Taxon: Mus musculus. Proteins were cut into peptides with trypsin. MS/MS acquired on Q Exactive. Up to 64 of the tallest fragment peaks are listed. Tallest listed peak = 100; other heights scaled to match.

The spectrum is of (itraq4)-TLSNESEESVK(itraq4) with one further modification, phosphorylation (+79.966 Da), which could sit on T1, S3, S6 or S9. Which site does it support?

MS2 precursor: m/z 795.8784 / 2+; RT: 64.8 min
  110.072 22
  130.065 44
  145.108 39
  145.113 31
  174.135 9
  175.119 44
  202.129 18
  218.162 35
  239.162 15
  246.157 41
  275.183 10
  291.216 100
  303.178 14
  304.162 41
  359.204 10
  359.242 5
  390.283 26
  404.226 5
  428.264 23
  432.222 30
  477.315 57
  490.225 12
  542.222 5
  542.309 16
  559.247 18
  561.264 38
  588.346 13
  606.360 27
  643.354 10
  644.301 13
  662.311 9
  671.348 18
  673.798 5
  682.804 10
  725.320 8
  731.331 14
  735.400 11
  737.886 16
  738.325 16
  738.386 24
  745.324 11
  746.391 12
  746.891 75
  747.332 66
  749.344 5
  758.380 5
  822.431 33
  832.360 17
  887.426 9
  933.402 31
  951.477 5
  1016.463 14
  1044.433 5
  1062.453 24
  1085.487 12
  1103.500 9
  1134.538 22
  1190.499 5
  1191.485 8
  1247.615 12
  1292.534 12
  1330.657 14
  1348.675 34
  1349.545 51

The assignment to S3 agrees with b1 at 246.157 and b2 at 359.242, while the assignment to T1 does not. Fits S3, not S6: y6 at 822.431 and y7 at 951.477. Take y3 at 477.315, y4 at 606.360 and y6 at 822.431: this evidence fits S3 and not S9. Result: site S3, (itraq4)-TLS(ph)NESEESVK(itraq4).

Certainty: confident
Peak assignments:
145.11	tag ion
218.16	a1
246.16	b1
291.22	y1
359.24	b2
390.28	y2
428.26	b3-98
477.32	y3
542.31	b4-98
588.35	y4-18
606.36	y4
671.35	b5-98
735.40	y5
746.89	precursor-98^2
758.38	b6-98
822.43	y6
887.43	b7-98
951.48	y7
1016.46	b8-98
1103.50	b9-98
1134.54	y9-98
1247.62	y10-98